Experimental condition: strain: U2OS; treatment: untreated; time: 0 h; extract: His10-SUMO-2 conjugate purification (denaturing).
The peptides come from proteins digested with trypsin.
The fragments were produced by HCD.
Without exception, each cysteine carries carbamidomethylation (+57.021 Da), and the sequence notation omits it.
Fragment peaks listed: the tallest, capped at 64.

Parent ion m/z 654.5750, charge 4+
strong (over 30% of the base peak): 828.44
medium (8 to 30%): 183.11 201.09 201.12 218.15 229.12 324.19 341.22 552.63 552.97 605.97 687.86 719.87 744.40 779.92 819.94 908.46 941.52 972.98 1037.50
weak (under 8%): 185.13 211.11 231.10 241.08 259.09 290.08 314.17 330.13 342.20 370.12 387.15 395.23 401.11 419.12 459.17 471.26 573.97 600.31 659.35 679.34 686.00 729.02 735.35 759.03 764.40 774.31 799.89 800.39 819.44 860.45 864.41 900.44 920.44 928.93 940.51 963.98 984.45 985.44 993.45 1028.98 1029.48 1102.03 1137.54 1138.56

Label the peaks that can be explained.
185.13: LA internal | 201.09: AE internal | 201.12: a2 | 211.11: b2-H2O | 218.15: y2 | 229.12: b2 | 231.10: EE-CO internal | 241.08: EE-H2O internal | 259.09: EE internal | 290.08: EC internal | 314.17: LAE internal | 324.19: b3-H2O | 330.13: AEE internal | 342.20: b3 | 395.23: b4-H2O | 401.11: EEC-H2O internal | 419.12: EEC internal | 459.17: AEEE internal | 552.63: y16³⁺ | 552.97: y16³⁺ M+1 | 600.31: y11-NH3²⁺ | 605.97: y17³⁺ | 659.35: y12²⁺ | 679.34: y13-NH3²⁺ | 687.86: y13²⁺ | 744.40: y14²⁺ | 779.92: y15²⁺ | 819.44: y16-H2O²⁺ | 819.94: y16-NH3²⁺ | 828.44: y16²⁺ | 908.46: y17²⁺ | 963.98: y18-H2O²⁺ | 972.98: y18²⁺ | 1037.50: y19²⁺ | 1102.03: y20²⁺ | 1137.54: y21²⁺

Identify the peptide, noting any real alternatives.
EVLAEEECPALGTQERLSRGGDAK (confident, 99%)